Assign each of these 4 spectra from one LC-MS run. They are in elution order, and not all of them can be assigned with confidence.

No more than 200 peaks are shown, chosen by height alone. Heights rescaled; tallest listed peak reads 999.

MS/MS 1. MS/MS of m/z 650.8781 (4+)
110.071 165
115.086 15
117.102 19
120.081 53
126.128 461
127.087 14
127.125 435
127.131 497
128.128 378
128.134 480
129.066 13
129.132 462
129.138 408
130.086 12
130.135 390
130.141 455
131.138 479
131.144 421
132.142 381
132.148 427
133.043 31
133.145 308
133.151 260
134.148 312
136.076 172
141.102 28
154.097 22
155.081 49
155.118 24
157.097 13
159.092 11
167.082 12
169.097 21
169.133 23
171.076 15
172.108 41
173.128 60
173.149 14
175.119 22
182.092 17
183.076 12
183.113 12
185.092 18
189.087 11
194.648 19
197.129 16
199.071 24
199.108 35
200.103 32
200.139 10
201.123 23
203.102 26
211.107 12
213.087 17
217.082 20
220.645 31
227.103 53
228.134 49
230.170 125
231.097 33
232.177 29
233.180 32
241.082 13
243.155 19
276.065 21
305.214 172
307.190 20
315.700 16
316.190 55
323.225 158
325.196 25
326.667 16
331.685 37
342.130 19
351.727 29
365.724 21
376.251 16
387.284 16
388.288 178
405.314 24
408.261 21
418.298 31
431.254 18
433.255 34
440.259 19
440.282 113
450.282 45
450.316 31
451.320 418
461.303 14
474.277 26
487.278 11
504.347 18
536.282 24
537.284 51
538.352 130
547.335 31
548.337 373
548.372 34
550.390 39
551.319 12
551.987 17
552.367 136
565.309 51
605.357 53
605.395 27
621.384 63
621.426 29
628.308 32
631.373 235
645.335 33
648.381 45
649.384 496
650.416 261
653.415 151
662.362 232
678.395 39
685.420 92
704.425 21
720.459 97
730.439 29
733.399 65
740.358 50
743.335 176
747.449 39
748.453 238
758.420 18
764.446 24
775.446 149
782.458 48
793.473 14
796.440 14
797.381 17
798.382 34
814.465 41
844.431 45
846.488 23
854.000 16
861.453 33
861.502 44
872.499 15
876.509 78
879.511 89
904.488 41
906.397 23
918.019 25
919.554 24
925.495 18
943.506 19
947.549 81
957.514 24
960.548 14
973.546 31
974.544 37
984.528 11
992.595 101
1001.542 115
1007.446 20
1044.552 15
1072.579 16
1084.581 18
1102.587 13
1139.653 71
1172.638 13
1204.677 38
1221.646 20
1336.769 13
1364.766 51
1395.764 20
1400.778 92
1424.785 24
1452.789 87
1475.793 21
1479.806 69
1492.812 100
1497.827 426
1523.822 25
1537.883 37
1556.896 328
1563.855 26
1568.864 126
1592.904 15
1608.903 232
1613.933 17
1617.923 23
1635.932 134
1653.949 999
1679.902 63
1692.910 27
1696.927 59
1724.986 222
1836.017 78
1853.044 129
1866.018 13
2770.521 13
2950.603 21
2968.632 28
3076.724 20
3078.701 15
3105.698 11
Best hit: K[+304.2071]DTVQAPPVRPDLPETTK[+304.2071]
Confidence in the match: 0.70
Alternative assignments: [+304.2071]-KDTVQAPPVRPDLPETTK[+304.2071] [0.30]
Assignments, taking the likeliest candidate:
451.320 → y1
552.367 → y2
653.415 → y3
782.458 → y4
879.511 → y5
440.259 → y5++
992.595 → y6
1204.677 → y8
1556.896 → y11
1653.949 → y12
551.987 → y12+++
1724.986 → y13
1853.044 → y14
548.337 → b2
325.196 → b3++
748.453 → b4
876.509 → b5
947.549 → b6
474.277 → b6++
1608.903 → b12
861.502 → b13++
974.544 → b15++
764.446 → y4-H2O
431.254 → y5-H2O++
1635.932 → y12-H2O
854.000 → y13-H2O++
1836.017 → y14-NH3
918.019 → y14-H2O++
631.373 → b3-H2O
316.190 → b3-H2O++
365.724 → b4-H2O++
796.440 → b12-NH3++
405.314 → a1
621.384 → a3
720.459 → a4
919.554 → a6
141.102 → internal AP-CO
169.097 → internal AP
169.133 → internal PV-CO
172.108 → internal QA-CO
173.128 → internal TV-CO
183.113 → internal TV-H2O
185.092 → internal PD-CO
189.087 → internal DT-CO
197.129 → internal PV
199.071 → internal DT-H2O
199.108 → internal PE-CO
200.103 → internal QA
200.139 → internal VQ-CO
201.123 → internal TV
203.102 → internal TT
213.087 → internal PD
217.082 → internal DT
227.103 → internal PE
228.134 → internal VQ
231.097 → internal ET
450.282 → internal PPVR
547.335 → internal PPVRP
565.309 → internal PVRPD
662.362 → internal PPVRPD
678.395 → internal PVRPDL
305.214 → cleaved tag
126.128 → tag reporter
127.125 → tag reporter
127.131 → tag reporter
128.128 → tag reporter
128.134 → tag reporter
129.132 → tag reporter
129.138 → tag reporter
130.135 → tag reporter
130.141 → tag reporter
131.138 → tag reporter
131.144 → tag reporter
132.142 → tag reporter
132.148 → tag reporter
133.145 → tag reporter
133.151 → tag reporter
134.148 → tag reporter

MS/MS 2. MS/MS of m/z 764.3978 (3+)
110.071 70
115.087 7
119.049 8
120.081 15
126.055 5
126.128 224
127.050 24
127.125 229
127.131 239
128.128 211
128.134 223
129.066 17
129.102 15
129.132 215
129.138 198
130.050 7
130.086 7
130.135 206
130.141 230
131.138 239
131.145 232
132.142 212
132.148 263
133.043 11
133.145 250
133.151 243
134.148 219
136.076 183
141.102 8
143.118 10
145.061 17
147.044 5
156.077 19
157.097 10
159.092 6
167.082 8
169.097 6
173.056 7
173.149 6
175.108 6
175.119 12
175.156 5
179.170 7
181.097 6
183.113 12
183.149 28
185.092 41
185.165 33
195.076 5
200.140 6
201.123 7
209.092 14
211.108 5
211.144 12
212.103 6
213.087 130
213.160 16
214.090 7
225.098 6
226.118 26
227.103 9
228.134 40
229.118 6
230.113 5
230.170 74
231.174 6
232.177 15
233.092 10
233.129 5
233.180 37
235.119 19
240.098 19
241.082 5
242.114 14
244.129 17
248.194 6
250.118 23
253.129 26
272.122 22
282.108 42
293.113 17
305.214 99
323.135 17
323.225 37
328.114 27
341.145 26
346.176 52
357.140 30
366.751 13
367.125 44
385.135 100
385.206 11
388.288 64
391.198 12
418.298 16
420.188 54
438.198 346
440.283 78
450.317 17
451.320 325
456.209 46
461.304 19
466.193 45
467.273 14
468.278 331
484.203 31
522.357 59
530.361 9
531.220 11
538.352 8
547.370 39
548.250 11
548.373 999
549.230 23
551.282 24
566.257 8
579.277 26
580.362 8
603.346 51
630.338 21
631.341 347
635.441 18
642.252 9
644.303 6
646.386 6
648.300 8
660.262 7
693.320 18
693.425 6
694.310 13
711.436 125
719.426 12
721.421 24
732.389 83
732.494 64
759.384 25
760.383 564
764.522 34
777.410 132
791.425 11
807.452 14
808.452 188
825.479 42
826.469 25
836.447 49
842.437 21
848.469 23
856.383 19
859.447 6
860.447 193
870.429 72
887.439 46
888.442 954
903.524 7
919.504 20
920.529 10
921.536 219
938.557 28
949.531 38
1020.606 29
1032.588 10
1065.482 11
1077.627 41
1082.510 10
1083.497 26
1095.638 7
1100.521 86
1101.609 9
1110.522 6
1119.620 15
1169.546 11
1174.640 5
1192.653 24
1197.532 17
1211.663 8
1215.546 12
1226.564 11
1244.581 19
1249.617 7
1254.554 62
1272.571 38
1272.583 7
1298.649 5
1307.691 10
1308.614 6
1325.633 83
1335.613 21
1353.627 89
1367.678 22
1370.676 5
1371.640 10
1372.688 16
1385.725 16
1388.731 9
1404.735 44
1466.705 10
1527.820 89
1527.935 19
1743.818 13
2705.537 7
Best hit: [+304.2071]-YYEQPDN[-17.0265]GVLNYPK[+304.2071]
Confidence in the match: 0.65
Alternative assignments: none
Assignments:
451.320 → y1
548.373 → y2
711.436 → y3
825.479 → y4
938.557 → y5
468.278 → b1
631.341 → b2
760.383 → b3
888.442 → b4
1100.521 → b6
1197.532 → b7
1254.554 → b8
1353.627 → b9
1466.705 → b10
1743.818 → b12
530.361 → y2-H2O
693.425 → y3-H2O
808.452 → y4-NH3
921.536 → y5-NH3
1020.606 → y6-NH3
1077.627 → y7-NH3
1174.640 → y8-NH3
870.429 → b4-H2O
1082.510 → b6-H2O
1083.497 → b6-NH3
1335.613 → b9-H2O
440.283 → a1
603.346 → a2
732.389 → a3
860.447 → a4
1169.546 → a7
1226.564 → a8
1325.633 → a9
129.102 → internal GV-CO
157.097 → internal GV
185.092 → internal PD-CO
185.165 → internal VL-CO
200.140 → internal LN-CO
213.087 → internal PD
213.160 → internal VL
226.118 → internal QP
228.134 → internal LN
293.113 → internal YE
341.145 → internal QPD
367.125 → internal PDN[-17.0265]G
391.198 → internal LNY
466.193 → internal PDN[-17.0265]GV
579.277 → internal PDN[-17.0265]GVL
136.076 → immonium Y
305.214 → cleaved tag
126.128 → tag reporter
127.125 → tag reporter
127.131 → tag reporter
128.128 → tag reporter
128.134 → tag reporter
129.132 → tag reporter
129.138 → tag reporter
130.135 → tag reporter
130.141 → tag reporter
131.138 → tag reporter
131.145 → tag reporter
132.142 → tag reporter
132.148 → tag reporter
133.145 → tag reporter
133.151 → tag reporter
134.148 → tag reporter
214.090 → internal PD M+1

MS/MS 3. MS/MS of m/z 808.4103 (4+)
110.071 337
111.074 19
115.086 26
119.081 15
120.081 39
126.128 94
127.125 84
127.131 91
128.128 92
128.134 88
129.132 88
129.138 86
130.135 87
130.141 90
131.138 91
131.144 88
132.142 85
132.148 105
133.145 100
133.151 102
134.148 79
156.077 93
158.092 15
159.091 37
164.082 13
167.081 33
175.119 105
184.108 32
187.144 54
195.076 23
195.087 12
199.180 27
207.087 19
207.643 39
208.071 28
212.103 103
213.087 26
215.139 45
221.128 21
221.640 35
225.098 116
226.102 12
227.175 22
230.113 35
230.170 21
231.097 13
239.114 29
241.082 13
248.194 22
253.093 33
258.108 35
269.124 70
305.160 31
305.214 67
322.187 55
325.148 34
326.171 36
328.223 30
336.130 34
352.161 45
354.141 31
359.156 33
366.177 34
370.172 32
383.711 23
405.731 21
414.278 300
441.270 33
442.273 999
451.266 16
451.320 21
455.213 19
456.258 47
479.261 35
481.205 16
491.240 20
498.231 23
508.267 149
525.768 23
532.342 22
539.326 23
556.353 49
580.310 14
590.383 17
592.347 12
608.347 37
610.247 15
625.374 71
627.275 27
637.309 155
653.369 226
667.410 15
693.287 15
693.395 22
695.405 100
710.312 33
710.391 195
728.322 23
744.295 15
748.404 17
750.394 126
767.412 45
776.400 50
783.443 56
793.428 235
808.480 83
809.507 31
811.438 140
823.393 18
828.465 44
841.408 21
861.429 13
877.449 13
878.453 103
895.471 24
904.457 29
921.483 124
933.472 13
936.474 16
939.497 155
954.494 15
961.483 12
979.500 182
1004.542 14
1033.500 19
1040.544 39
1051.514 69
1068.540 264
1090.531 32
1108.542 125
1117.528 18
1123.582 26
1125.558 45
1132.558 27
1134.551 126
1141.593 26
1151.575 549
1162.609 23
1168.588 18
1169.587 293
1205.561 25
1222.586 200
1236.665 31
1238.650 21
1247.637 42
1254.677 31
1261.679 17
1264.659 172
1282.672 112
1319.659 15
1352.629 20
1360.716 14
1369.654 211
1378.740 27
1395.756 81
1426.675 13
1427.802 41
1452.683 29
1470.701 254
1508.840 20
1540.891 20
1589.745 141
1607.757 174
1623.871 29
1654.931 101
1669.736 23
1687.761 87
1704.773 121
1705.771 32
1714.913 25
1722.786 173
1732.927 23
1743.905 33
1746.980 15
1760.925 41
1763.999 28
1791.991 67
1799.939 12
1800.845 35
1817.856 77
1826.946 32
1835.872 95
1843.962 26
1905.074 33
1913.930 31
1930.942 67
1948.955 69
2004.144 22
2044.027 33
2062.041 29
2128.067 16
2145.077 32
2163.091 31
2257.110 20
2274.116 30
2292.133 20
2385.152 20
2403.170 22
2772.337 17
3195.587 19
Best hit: [+304.2071]-HPNGTQETILLN[+0.9840]HTFNETQIEWFR
Confidence in the match: 0.99
Alternative assignments: none
Calculated mass: 3229.6117 Da
Mass error: +0.1 ppm
Assignments:
175.119 → y1
322.187 → y2
508.267 → y3
637.309 → y4
750.394 → y5
878.453 → y6
979.500 → y7
1108.542 → y8
1222.586 → y9
1369.654 → y10
1470.701 → y11
1607.757 → y12
1722.786 → y13
1835.872 → y14
1948.955 → y15
2062.041 → y16
2163.091 → y17
2292.133 → y18
442.273 → b1
221.640 → b1++
539.326 → b2
653.369 → b3
710.391 → b4
811.438 → b5
939.497 → b6
1068.540 → b7
1169.587 → b8
1282.672 → b9
1395.756 → b10
1508.840 → b11
1623.871 → b12
1760.925 → b13
158.092 → y1-NH3
305.160 → y2-NH3
491.240 → y3-NH3
861.429 → y6-NH3
961.483 → y7-H2O
1090.531 → y8-H2O
1205.561 → y9-NH3
1352.629 → y10-NH3
1452.683 → y11-H2O
1589.745 → y12-H2O
1704.773 → y13-H2O
1817.856 → y14-H2O
1930.942 → y15-H2O
2044.027 → y16-H2O
2145.077 → y17-H2O
2274.116 → y18-H2O
2403.170 → y19-NH3
2772.337 → y23-NH3
793.428 → b5-H2O
921.483 → b6-H2O
1051.514 → b7-NH3
525.768 → b7-H2O++
1151.575 → b8-H2O
1264.659 → b9-H2O
1378.740 → b10-NH3
1743.905 → b13-NH3
1843.962 → b14-H2O
1168.588 → b18-NH3++
414.278 → a1
625.374 → a3
783.443 → a5
1040.544 → a7
1141.593 → a8
1254.677 → a9
1732.927 → a13
184.108 → internal PN-CO
187.144 → internal TI-CO
199.180 → internal IL-CO
212.103 → internal PN
213.087 → internal ET-H2O
215.139 → internal TI
225.098 → internal N[+0.9840]H-CO
227.175 → internal IL
230.113 → internal TQ
231.097 → internal ET
239.114 → internal HT
253.093 → internal N[+0.9840]H
258.108 → internal QE
269.124 → internal PNG
328.223 → internal TIL
336.130 → internal N[+0.9840]HT-H2O
354.141 → internal N[+0.9840]HT
359.156 → internal TQE
366.177 → internal LN[+0.9840]H
370.172 → internal PNGT
479.261 → internal LLN[+0.9840]H
498.231 → internal PNGTQ
627.275 → internal PNGTQE
110.071 → immonium H
120.081 → immonium F
159.091 → immonium W
305.214 → cleaved tag
126.128 → tag reporter
127.125 → tag reporter
127.131 → tag reporter
128.128 → tag reporter
128.134 → tag reporter
129.132 → tag reporter
129.138 → tag reporter
130.135 → tag reporter
130.141 → tag reporter
131.138 → tag reporter
131.144 → tag reporter
132.142 → tag reporter
132.148 → tag reporter
133.145 → tag reporter
133.151 → tag reporter
134.148 → tag reporter
111.074 → immonium H M+1
226.102 → internal N[+0.9840]H-CO M+1
1705.771 → y13-H2O M+1

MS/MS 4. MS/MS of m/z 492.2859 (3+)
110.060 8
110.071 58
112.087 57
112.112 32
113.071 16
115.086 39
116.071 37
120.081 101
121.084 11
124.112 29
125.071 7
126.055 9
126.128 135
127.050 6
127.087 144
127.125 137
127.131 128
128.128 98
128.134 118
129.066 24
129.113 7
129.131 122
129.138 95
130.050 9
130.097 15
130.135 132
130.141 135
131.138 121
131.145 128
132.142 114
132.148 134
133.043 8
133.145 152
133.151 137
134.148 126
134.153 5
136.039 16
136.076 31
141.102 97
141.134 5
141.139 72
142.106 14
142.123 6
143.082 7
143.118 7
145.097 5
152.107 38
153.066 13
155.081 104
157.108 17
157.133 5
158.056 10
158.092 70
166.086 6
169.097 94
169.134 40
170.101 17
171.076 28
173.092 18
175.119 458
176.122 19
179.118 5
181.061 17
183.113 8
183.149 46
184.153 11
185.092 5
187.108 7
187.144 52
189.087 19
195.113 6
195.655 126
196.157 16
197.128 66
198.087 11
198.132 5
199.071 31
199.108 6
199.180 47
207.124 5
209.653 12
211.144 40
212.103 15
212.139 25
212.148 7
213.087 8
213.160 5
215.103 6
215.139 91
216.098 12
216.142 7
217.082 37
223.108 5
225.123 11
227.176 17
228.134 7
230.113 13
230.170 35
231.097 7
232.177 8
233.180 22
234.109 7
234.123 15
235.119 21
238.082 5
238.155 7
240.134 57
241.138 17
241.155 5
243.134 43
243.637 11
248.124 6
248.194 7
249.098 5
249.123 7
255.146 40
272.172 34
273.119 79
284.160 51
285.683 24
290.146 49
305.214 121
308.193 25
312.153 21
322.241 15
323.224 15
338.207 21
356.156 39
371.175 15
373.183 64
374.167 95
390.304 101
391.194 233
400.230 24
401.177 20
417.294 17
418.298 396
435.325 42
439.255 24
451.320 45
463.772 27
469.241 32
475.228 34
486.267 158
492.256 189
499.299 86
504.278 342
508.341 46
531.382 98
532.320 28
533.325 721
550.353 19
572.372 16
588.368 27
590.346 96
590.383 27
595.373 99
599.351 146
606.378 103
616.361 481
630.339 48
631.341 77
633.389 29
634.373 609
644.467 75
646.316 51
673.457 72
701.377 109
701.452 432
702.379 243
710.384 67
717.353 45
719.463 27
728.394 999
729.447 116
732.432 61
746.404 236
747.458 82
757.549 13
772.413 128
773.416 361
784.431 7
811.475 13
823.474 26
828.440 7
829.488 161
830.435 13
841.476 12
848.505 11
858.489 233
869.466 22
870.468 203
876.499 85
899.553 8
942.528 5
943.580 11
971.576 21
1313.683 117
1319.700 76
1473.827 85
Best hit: [+304.2071]-IDTIEIIT[-18.0106]DR
Confidence in the match: 0.50
Alternative assignments: [+304.2071]-IDTIE[-18.0106]IITDR [0.20]
Assignments, taking the likeliest candidate:
175.119 → y1
290.146 → y2
373.183 → y3
486.267 → y4
599.351 → y5
728.394 → y6
841.476 → y7
942.528 → y8
418.298 → b1
533.325 → b2
634.373 → b3
747.458 → b4
876.499 → b5
157.108 → y1-H2O
158.092 → y1-NH3
273.119 → y2-NH3
356.156 → y3-NH3
469.241 → y4-NH3
710.384 → y6-H2O
823.474 → y7-H2O
616.361 → b3-H2O
729.447 → b4-H2O
858.489 → b5-H2O
971.576 → b6-H2O
390.304 → a1
606.378 → a3
719.463 → a4
848.505 → a5
169.134 → internal IT[-18.0106]-CO
171.076 → internal T[-18.0106]D-CO
179.118 → internal IT[-18.0106]-H2O
181.061 → internal T[-18.0106]D-H2O
187.144 → internal TI-CO
189.087 → internal DT-CO
197.128 → internal IT[-18.0106]
199.071 → internal T[-18.0106]D
199.180 → internal II-CO
215.139 → internal TI
217.082 → internal DT
225.123 → internal IE-H2O
227.176 → internal II
243.134 → internal IE
312.153 → internal IT[-18.0106]D
439.255 → internal EIIT[-18.0106]
112.087 → immonium R-NH3
129.113 → immonium R
305.214 → cleaved tag
126.128 → tag reporter
127.125 → tag reporter
127.131 → tag reporter
128.128 → tag reporter
128.134 → tag reporter
129.131 → tag reporter
129.138 → tag reporter
130.135 → tag reporter
130.141 → tag reporter
131.138 → tag reporter
131.145 → tag reporter
132.142 → tag reporter
132.148 → tag reporter
133.145 → tag reporter
133.151 → tag reporter
134.148 → tag reporter
134.153 → tag reporter
176.122 → y1 M+1
198.132 → internal IT[-18.0106] M+1
216.142 → internal TI M+1

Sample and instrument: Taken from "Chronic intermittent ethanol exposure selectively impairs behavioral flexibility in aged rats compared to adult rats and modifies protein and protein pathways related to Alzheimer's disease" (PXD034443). Species of origin: Rattus norvegicus. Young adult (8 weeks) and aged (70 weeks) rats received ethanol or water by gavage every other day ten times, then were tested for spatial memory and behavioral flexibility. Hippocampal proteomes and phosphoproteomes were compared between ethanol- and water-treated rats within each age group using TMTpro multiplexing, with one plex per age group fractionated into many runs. Experimental condition: material: hippocampus; time: young adult (8 weeks old at start); tmt mix: ethanol gavage and water gavage rats; fraction: 21. enzyme=trypsin. Which instrument? Q Exactive HF.